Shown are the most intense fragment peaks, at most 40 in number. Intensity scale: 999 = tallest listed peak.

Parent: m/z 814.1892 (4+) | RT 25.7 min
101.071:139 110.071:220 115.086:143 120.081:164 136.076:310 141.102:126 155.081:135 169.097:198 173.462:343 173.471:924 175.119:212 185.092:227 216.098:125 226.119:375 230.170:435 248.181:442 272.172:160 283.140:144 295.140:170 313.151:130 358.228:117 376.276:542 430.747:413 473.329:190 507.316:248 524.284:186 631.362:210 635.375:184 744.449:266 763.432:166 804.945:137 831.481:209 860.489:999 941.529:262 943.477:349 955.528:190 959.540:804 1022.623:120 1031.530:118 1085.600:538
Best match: [+229.1629]-QVSSLSQPSQSSLSPGAGIQPQPGAQMK[+229.1629]
ID confidence: highly likely
Chemical formula: C133[13C]8H235N37[15N]2O46S | Calculated mass: 3252.7178 Da | Precursor error: +3.0 ppm | Matched intensity: 63% | Backbone bonds with an ion: 12 of 27 | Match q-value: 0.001 | Protein match: Putative phosphoinositide binding protein (CTHT_0036770, G0S7L6) | Residues: 485-512 | Species: Chaetomium thermophilum | Observed mass: 3252.728 Da | Residues whose order the peaks leave open: V2-S4, P8-S14, P15-Q20, P21-Q22, G24-A25
Annotated peaks: 101.071 Q immonium; 155.081 int PG; 185.092 int PS; 216.098 int SQ; 226.119 int QP; 230.170 whole tag; 283.140 int QPG; 295.140 int SQP-18; 313.151 int SQP; 358.228 b1; 376.276 y1; 430.747 y6^2; 507.316 y2; 524.284 int PGAGIQ; 631.362 b4; 635.375 y3; 744.449 b5; 763.432 y5; 804.945 y14^2; 831.481 b6; 860.489 y6; 941.529 b7-18; 959.540 b7; 1085.600 y8

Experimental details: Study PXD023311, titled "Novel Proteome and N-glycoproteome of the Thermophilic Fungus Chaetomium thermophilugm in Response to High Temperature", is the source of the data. The sample originates from Thermochaetoides thermophila. Experimental condition: strain: CGMCC 3.17990; material: mycelium; medium: CCM medium; time: 3 days growth; temperature: 30, 50 and 55 °C mixed in one TMT set; fraction: 4. The peptides come from proteins digested with trypsin. MS/MS on Q Exactive Plus, fragmentation by HCD.